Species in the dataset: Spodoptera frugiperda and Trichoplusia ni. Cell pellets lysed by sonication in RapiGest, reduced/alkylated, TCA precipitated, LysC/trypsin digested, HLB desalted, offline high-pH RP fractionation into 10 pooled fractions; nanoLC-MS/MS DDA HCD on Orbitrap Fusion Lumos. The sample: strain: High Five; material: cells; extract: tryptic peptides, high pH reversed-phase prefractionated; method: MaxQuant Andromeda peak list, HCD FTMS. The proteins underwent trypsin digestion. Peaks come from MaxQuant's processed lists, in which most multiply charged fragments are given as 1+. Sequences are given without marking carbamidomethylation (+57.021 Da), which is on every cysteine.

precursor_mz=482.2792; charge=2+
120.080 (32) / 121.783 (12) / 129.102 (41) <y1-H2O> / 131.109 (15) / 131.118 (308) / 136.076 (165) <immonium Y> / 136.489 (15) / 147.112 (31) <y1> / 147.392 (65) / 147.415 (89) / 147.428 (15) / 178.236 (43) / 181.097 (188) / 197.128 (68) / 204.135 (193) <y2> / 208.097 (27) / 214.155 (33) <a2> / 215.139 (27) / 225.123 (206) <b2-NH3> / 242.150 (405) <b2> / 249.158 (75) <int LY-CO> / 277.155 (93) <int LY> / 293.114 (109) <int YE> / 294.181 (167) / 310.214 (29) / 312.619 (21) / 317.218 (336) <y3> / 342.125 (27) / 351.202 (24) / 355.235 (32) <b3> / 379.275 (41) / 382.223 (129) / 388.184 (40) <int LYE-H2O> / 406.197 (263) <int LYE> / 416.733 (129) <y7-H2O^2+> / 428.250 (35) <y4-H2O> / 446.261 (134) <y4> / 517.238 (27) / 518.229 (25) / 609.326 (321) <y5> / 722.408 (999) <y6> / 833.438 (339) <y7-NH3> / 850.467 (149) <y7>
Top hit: LQLYELGK
Probability: 99%
Precursor mass error: +0.2 ppm
Explained intensity: 75%
Backbone bonds with an ion: 7 of 7
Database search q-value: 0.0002
Precursor neutral mass: 962.544 Da